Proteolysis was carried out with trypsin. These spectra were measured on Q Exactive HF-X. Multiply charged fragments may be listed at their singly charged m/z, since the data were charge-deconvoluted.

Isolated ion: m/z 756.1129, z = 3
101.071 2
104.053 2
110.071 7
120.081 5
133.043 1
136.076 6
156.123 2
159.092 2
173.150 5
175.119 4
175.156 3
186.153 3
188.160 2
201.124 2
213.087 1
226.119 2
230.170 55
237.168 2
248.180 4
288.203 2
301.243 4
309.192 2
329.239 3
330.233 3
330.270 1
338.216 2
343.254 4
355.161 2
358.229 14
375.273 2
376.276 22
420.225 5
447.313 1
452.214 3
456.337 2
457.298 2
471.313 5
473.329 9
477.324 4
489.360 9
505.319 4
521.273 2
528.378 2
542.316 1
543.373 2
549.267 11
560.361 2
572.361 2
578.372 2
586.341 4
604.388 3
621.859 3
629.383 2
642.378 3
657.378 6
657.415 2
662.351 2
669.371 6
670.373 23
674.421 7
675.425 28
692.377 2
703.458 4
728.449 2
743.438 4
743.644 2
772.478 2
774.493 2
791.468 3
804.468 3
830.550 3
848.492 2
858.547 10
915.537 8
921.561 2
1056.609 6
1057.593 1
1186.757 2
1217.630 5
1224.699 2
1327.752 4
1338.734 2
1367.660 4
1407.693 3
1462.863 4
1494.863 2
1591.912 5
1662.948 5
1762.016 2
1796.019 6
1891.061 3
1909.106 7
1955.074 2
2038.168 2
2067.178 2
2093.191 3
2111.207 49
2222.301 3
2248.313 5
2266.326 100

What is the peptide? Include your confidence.
[+229.1629]-QLTTVGK[+229.1629]FEEAVEK[+229.1629], probability 99%

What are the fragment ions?
- y1, 376.276
- y2, 505.319
- y3, 604.388
- y4, 675.425
- y4²⁺, 338.216
- y5, 804.468
- y9, 1494.863
- y12, 1796.019
- y13, 1909.106
- b1, 358.229
- b2, 471.313
- b3, 572.361
- b5, 772.478
- b7, 1186.757
- b9, 1462.863
- b10, 1591.912
- b11, 1662.948
- b12, 1762.016
- b13, 1891.061
- y4-H2O, 657.415
- a1, 330.233
- precursor, 2266.326
- immonium Q, 101.071
- immonium F, 120.081
- intact tag, 230.170

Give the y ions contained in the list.
y1, y2, y3, y4, y5, y9, y12 and y13.

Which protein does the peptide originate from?
Coatomer subunit alpha (COPA, P53621), residues 1015 to 1028.

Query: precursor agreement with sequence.
-0.9 ppm, based on a calculated m/z of 756.1136.

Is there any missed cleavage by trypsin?
It contains 1, located after K7.